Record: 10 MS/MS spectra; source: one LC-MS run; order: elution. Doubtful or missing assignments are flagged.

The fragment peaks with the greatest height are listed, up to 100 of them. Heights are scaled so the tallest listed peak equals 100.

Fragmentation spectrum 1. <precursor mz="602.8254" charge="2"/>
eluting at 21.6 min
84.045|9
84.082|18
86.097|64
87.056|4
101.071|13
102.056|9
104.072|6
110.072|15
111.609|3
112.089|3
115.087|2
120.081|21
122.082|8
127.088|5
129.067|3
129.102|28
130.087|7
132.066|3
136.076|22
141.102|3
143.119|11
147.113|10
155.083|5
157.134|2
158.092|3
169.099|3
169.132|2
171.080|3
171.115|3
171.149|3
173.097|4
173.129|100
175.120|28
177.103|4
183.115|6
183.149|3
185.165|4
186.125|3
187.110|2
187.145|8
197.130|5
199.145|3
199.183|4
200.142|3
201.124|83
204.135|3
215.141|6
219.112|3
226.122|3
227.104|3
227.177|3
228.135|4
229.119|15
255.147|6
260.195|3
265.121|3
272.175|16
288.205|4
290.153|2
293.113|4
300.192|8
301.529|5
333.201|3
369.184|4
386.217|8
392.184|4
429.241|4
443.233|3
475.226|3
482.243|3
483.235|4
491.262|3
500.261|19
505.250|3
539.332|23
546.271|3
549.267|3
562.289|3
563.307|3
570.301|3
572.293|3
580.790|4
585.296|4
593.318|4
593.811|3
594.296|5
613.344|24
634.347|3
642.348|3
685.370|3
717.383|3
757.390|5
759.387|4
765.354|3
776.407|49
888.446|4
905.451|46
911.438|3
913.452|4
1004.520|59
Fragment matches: 175.120 [y1 +R]; 272.175 [y2 +P]; 386.217 [y3 +N]; 500.261 [y4 +N]; 613.344 [y5 +L]; 776.407 [y6 +Y]; 905.451 [y7 +Q[+0.9840]]; 1004.520 [y8 +V]; 201.124 [b2 +TV]; 300.192 [b3 +V]; 429.241 [b4 +Q[+0.9840]]; 158.092 [y1-NH3]; 255.147 [y2-NH3]; 483.235 [y4-NH3]; 759.387 [y6-NH3]; 183.115 [b2-H2O]; 173.129 [a2]; 593.811 [precursor-H2O²⁺]; 171.149 [internal VV-CO]; 199.145 [internal VV]; 200.142 [internal LN-CO]; 228.135 [internal LN]; 229.119 [internal VQ[+0.9840]]; 265.121 [internal Q[+0.9840]Y-CO]; 293.113 [internal Q[+0.9840]Y]; 392.184 [internal VQ[+0.9840]Y]; 86.097 [L/I immonium]; 87.056 [N immonium]; 112.089 [R-NH3 immonium]; 136.076 [Y immonium]
ID: TVVQ[+0.9840]YLNNPR (confidence 99%)
Chemical formula: C53H85N15O17
Taxon: Homo sapiens
Observed mass: 1203.636 Da

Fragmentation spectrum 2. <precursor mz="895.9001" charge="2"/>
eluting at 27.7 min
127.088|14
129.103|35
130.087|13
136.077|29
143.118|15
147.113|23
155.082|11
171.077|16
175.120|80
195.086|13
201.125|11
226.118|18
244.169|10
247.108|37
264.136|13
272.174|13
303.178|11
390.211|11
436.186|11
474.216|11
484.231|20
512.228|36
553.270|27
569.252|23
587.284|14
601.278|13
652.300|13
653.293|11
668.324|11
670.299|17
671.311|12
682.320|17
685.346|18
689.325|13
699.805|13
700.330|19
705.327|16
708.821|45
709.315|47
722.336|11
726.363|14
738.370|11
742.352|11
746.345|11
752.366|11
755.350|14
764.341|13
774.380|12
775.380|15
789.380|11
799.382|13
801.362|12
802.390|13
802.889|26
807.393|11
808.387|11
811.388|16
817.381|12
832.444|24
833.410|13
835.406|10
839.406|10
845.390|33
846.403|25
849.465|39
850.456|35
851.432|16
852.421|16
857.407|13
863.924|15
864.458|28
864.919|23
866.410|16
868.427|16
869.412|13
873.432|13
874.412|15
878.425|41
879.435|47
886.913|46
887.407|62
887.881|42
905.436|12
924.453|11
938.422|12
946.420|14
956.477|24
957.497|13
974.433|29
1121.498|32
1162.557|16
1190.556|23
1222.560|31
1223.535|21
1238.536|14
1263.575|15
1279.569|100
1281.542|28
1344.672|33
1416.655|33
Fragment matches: 175.120 [y1 +R]; 303.178 [y2 +Q]; 390.211 [y3 +S]; 553.270 [y4 +Y]; 682.320 [y5 +E]; 845.390 [y6 +Y]; 974.433 [y7 +E]; 1121.498 [y8 +F]; 1222.560 [y9 +T]; 1279.569 [y10 +G]; 1416.655 [y11 +H]; 708.821 [y11²⁺]; 247.108 [b2 +[+27.9949]-FA]; 512.228 [b4 +QH]; 569.252 [b5 +G]; 670.299 [b6 +T]; 817.381 [b7 +F]; 946.420 [b8 +E]; 1238.536 [b10 +YE]; 699.805 [y11-H2O²⁺]; 764.341 [y12-NH3²⁺]; 652.300 [b6-H2O]; 484.231 [a4]; 136.077 [Y immonium]
ID: [+27.9949]-FAQHGTFEYEYSQR (confidence 80%)
Observed mass: 1789.786 Da

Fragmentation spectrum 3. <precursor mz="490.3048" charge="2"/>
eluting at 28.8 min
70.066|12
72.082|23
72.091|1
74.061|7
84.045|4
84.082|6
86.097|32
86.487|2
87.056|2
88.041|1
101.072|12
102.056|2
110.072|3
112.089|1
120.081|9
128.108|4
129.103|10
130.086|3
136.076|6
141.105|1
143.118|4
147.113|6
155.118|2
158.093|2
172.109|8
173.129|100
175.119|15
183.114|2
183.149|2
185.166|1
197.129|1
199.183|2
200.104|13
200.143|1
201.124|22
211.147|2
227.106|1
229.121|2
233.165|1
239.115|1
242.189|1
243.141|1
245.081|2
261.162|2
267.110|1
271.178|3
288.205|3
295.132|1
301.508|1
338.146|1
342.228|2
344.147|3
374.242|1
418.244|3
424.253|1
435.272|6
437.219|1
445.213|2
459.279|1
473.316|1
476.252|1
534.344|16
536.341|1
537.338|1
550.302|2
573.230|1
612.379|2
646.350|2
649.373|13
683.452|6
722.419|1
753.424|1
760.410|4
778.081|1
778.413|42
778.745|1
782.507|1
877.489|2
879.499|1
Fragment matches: 147.113 [y1 +K]; 267.110 [b2 +[+27.9949]-TH]; 338.146 [b3 +A]; 437.219 [b4 +V]; 550.302 [b5 +L]; 649.373 [b6 +V]; 129.103 [y1-H2O]; 130.086 [y1-NH3]; 242.189 [y2-H2O]; 102.056 [a1]; 239.115 [a2]; 72.082 [V immonium]; 74.061 [T immonium]; 84.082 [K-NH3 immonium]; 86.097 [L/I immonium]; 110.072 [H immonium]
ID: [+27.9949]-THAVLVALK (confidence 45%)
Observed mass: 978.595 Da

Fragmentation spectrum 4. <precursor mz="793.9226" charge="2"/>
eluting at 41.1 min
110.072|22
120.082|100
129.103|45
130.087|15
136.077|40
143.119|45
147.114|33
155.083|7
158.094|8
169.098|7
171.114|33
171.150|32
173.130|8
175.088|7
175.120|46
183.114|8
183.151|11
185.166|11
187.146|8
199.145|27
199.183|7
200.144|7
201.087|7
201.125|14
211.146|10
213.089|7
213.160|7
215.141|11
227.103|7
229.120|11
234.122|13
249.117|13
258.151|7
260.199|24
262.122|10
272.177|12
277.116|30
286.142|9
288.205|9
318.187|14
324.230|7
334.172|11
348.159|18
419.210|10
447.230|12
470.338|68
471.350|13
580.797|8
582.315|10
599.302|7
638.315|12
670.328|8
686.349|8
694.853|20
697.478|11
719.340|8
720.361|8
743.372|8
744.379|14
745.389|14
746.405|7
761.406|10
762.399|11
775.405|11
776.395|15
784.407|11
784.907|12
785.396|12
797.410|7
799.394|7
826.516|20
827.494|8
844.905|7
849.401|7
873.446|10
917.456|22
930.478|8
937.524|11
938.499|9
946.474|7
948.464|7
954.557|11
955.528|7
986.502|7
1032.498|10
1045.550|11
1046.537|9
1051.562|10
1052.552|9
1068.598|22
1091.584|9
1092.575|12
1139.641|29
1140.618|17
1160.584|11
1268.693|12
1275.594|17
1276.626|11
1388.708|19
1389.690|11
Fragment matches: 175.120 [y1 +R]; 745.389 [y5]; 917.456 [y6 +D[+57.0215]]; 1045.550 [y7 +K]; 1160.584 [y8 +D]; 580.797 [y8²⁺]; 1275.594 [y9 +D]; 638.315 [y9²⁺]; 1388.708 [y10 +L]; 694.853 [y10²⁺]; 744.379 [y11²⁺ +V]; 199.145 [b2 +VV]; 158.094 [y1-NH3]; 686.349 [y10-NH3²⁺]; 171.150 [a2]; 784.907 [precursor-H2O²⁺]; 785.396 [precursor-NH3²⁺]; 120.082 [F immonium]; 136.077 [Y immonium]
ID: VVLDDKD[+57.0215]YFLFR (confidence 45%)
Observed mass: 1585.831 Da

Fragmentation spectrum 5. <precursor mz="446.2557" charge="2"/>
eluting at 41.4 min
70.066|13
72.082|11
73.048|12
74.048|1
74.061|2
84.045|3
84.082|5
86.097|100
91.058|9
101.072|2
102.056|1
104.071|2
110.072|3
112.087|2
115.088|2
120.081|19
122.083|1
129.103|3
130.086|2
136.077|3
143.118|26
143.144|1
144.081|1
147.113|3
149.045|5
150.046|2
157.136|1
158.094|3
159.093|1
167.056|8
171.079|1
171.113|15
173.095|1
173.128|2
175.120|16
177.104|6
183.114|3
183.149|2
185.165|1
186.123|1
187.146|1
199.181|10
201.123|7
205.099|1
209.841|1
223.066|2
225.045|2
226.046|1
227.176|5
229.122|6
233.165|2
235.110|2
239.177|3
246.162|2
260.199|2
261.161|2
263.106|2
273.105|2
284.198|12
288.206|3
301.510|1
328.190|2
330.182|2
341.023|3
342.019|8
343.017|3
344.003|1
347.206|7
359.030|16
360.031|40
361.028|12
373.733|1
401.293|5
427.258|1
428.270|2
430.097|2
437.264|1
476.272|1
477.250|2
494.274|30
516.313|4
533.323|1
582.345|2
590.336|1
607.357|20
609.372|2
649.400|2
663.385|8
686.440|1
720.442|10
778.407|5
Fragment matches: 175.120 [y1 +R]; 288.206 [y2 +I]; 401.293 [y3 +L]; 516.313 [y4 +N[+0.9840]]; 663.385 [y5 +F]; 778.407 [y6 +D]; 229.122 [b2 +LD]; 158.094 [y1-NH3]; 201.123 [a2]; 86.097 [L/I immonium]; 112.087 [R-NH3 immonium]; 120.081 [F immonium]
ID: LDFN[+0.9840]LIR (confidence 90%)
Chemical formula: C41H66N10O12
Taxon: Homo sapiens
Observed mass: 890.497 Da

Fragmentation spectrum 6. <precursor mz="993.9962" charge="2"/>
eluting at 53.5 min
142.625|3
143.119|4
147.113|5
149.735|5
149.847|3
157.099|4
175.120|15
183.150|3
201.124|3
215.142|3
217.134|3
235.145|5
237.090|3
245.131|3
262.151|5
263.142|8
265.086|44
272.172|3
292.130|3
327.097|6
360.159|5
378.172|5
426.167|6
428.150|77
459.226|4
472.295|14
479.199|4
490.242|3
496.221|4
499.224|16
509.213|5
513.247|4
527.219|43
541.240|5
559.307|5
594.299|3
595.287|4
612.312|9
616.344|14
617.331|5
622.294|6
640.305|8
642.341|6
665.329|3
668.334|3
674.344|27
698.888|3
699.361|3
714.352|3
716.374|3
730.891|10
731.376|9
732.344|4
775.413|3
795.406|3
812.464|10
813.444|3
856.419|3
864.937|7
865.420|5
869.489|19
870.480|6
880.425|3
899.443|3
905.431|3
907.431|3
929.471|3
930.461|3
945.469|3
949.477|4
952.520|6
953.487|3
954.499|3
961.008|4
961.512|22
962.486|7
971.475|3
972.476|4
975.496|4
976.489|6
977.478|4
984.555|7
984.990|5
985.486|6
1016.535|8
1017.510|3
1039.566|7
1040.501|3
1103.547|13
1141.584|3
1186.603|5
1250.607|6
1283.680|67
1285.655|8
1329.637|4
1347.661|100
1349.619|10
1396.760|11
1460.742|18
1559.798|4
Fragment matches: 175.120 [y1 +R]; 262.151 [y2 +S]; 472.295 [y4 +PL]; 616.344 [y6 +GS]; 812.464 [y8 +PV]; 869.489 [y9 +G]; 1016.535 [y10 +M[+15.9949]]; 1103.547 [y11 +S]; 1250.607 [y12 +F]; 1347.661 [y13 +P]; 674.344 [y13²⁺]; 1460.742 [y14 +L]; 730.891 [y14²⁺]; 265.086 [b2 +TM[+31.9898]]; 428.150 [b3 +Y]; 527.219 [b4 +V]; 640.305 [b5 +L]; 952.520 [y10-CH4SO]; 1283.680 [y13-CH4SO]; 642.341 [y13-CH4SO²⁺]; 665.329 [y13-H2O²⁺]; 1396.760 [y14-CH4SO]; 698.888 [y14-CH4SO²⁺]; 509.213 [b4-H2O]; 622.294 [b5-H2O]; 237.090 [a2]; 499.224 [a4]; 612.312 [a5]; 984.990 [precursor-H2O²⁺]; 985.486 [precursor-NH3²⁺]; 157.099 [internal VG]; 201.124 [internal LS]; 217.134 [internal PF-CO]; 235.145 [internal YV-CO]; 245.131 [internal PF]; 263.142 [internal YV]; 479.199 [internal PFSM[+15.9949]]
ID: TM[+31.9898]YVLPFSM[+15.9949]GPVGSPLSR (confidence 85%)
Chemical formula: C88H139N21O27S2
Taxon: Homo sapiens
Observed mass: 1985.978 Da

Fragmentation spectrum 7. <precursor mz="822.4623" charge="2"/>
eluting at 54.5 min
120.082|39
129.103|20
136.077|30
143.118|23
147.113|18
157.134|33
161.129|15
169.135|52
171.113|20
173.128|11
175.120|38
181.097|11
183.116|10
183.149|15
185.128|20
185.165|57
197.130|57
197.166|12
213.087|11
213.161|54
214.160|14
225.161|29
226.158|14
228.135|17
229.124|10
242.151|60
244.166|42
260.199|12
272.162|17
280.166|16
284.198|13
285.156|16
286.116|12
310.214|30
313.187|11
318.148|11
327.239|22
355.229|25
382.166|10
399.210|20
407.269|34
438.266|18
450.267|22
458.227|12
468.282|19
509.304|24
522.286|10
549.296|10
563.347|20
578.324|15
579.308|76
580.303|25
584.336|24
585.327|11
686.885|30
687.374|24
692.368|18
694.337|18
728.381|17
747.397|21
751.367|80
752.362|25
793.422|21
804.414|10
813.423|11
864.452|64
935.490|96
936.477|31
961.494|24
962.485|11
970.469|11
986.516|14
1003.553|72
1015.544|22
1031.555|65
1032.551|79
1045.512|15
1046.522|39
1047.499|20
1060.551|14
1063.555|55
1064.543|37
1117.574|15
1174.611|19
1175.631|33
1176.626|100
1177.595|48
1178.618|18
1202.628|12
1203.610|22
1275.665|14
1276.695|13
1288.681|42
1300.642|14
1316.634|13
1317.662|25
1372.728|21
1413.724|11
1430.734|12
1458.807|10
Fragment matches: nothing assigned
ID: not identified
Observed mass: 1642.910 Da

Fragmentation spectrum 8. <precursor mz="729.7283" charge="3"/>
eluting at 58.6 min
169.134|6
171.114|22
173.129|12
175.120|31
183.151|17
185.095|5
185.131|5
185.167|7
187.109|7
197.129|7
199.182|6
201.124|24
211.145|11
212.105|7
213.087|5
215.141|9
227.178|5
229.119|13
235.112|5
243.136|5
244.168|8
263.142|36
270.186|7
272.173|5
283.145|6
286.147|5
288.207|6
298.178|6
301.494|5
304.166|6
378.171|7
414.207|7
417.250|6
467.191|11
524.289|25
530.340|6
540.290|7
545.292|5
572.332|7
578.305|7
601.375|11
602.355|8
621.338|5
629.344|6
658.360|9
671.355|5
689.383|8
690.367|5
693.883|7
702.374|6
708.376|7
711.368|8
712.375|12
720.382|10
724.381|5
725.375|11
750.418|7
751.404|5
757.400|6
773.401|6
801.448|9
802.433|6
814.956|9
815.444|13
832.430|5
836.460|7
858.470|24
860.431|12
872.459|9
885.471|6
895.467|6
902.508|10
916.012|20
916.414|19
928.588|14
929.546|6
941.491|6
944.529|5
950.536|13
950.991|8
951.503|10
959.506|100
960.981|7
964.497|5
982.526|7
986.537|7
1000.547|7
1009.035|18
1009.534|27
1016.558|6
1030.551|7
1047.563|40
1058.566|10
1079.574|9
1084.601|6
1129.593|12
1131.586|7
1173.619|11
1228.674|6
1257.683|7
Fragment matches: 175.120 [y1 +R]; 304.166 [y2 +E]; 417.250 [y3 +L]; 530.340 [y4 +L]; 601.375 [y5 +A]; 801.448 [y7 +AE]; 858.470 [y8 +G]; 959.506 [y9 +T]; 1058.566 [y10 +V]; 1173.619 [y11 +D]; 658.360 [y12²⁺ +K[+14.0157]]; 693.883 [y13²⁺ +A]; 750.418 [y14²⁺ +L]; 814.956 [y15²⁺ +E]; 872.459 [y16²⁺ +D]; 1009.035 [y19²⁺ +VSS]; 171.114 [b2 +GL]; 270.186 [b3 +V]; 1129.593 [b11]; 1228.674 [b12 +V]; 286.147 [y2-H2O]; 941.491 [y9-H2O]; 578.305 [y11-H2O²⁺]; 950.991 [y18-NH3²⁺]; 720.382 [b15-H2O²⁺]; 1009.534 [y19²⁺+i]
ID: GLVSSDELAK[+14.0157]DVTGAEALLER (confidence 85%)
Chemical formula: C93H159N25O35
Taxon: Homo sapiens
Observed mass: 2186.163 Da

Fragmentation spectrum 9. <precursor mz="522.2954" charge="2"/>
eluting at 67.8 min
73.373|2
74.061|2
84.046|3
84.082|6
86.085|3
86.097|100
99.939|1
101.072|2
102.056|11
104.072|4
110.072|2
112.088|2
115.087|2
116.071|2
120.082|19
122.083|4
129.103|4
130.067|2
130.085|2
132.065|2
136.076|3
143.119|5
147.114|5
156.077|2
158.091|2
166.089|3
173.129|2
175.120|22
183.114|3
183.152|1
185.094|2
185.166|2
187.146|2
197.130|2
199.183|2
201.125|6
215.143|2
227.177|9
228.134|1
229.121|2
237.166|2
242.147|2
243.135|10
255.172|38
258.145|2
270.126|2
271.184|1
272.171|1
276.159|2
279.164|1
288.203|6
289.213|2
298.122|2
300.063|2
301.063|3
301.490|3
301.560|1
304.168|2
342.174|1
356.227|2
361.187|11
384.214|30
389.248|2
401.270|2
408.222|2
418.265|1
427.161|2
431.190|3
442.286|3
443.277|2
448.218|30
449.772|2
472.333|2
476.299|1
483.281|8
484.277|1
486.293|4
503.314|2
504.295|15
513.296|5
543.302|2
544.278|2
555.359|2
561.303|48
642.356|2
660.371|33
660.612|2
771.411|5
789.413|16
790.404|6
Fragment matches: 175.120 [y1 +R]; 304.168 [y2 +E]; 361.187 [y3 +G]; 448.218 [y4 +S]; 561.303 [y5 +L]; 660.371 [y6 +V]; 789.413 [y7 +E]; 255.172 [b2 +[+27.9949]-LL]; 384.214 [b3 +E]; 483.281 [b4 +V]; 158.091 [y1-NH3]; 431.190 [y4-NH3]; 544.278 [y5-NH3]; 642.356 [y6-H2O]; 771.411 [y7-H2O]; 227.177 [a2]; 173.129 [internal LS-CO]; 183.114 [internal LS-H2O]; 201.125 [internal LS]; 229.121 [internal EV]; 243.135 [internal LE]; 258.145 [internal LSG]; 84.046 [E-H2O immonium]; 86.097 [L/I immonium]; 102.056 [E immonium]; 112.088 [R-NH3 immonium]
ID: [+27.9949]-LLEVLSGER (confidence 45%) / [+27.9949]-LLEVISGER (confidence 45%)
The sequence fits with Ile and with Leu.
Observed mass: 1042.576 Da

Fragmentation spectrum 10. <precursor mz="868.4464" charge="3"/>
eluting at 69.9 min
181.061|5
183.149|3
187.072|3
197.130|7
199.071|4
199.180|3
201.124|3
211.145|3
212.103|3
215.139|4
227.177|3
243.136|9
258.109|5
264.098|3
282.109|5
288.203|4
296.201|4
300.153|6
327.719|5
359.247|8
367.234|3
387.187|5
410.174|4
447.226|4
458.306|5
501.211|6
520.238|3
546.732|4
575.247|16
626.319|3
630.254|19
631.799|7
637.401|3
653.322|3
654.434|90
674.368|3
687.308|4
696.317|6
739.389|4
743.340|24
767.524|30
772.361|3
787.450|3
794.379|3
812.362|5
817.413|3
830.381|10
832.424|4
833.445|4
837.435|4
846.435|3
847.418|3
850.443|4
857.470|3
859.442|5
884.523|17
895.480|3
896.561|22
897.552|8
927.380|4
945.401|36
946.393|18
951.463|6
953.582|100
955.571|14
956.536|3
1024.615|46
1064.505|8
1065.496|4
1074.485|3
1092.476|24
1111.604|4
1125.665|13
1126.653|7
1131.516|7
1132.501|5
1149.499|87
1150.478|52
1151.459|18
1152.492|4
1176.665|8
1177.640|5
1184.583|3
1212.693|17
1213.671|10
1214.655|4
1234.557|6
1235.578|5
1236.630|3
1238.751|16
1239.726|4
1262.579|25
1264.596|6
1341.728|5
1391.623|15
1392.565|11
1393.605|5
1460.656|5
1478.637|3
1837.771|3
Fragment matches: 288.203 [y2 +IR]; 458.306 [y4 +VA]; 654.434 [y6 +PV]; 327.719 [y6²⁺]; 767.524 [y7 +I]; 896.561 [y8 +E]; 953.582 [y9 +G]; 1024.615 [y10 +A]; 1125.665 [y11 +T]; 1212.693 [y12 +S]; 1341.728 [y13 +E]; 501.211 [b4]; 630.254 [b5 +E]; 743.340 [b6 +L]; 830.381 [b7 +S]; 945.401 [b8 +D]; 1092.476 [b9 +F]; 546.732 [b9²⁺]; 1149.499 [b10 +G]; 575.247 [b10²⁺]; 1262.579 [b11 +L]; 631.799 [b11²⁺]; 1391.623 [b12 +E]; 696.317 [b12²⁺]; 1478.637 [b13 +S]; 637.401 [y6-NH3]; 812.362 [b7-H2O]; 927.380 [b8-H2O]; 687.308 [b12-H2O²⁺]; 1460.656 [b13-H2O]; 1064.505 [b20-H2O²⁺]; 183.149 [internal IP-CO]; 187.072 [internal GE]; 197.130 [internal PV]; 201.124 [internal LS]; 211.145 [internal IP]; 215.139 [internal EL-CO]; 243.136 [internal EL]; 258.109 [internal AGE]; 367.234 [internal PVVA]; 387.187 [internal GLES]; 447.226 [internal FGLE]
ID: [+27.9949]-TFSHELSDFGLESTAGEIPVVAIR (confidence 70%) / TFS[+27.9949]HELSDFGLESTAGEIPVVAIR (confidence 10%) / T[+27.9949]FSHELSDFGLESTAGEIPVVAIR (confidence 5%)
Same sequence; the site is what is uncertain.
Taxon: Homo sapiens
Observed mass: 2602.317 Da

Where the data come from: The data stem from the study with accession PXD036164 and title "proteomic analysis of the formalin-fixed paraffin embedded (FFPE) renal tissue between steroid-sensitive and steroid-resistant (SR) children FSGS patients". Taxon: Homo sapiens. Pediatric focal segmental glomerulosclerosis patients were compared by steroid response to find proteins and pathways linked to steroid resistance. Formalin-fixed paraffin-embedded renal biopsies from steroid-sensitive and steroid-resistant patients were profiled by label-free LC-MS/MS proteomics. Recorded for this sample: material: kidney biopsy, formalin-fixed paraffin-embedded; clinical group: focal segmental glomerulosclerosis (children). Proteins were proteolysed with trypsin. Instrument: Q Exactive HF, HCD.